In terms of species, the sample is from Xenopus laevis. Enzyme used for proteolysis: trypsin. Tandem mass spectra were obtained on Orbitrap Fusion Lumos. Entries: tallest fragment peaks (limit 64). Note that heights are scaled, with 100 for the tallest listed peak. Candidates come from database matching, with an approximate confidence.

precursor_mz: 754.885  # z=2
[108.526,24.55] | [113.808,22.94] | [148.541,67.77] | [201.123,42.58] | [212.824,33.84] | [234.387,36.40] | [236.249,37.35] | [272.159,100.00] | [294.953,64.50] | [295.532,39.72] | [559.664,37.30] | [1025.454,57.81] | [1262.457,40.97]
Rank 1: SLALVASDKNEM[+15.9949]SK (prob. 60%)
Neutral mass: 1507.755 Da
Marked peaks: 201.123: b2 | 272.159: b3 | 1025.454: y9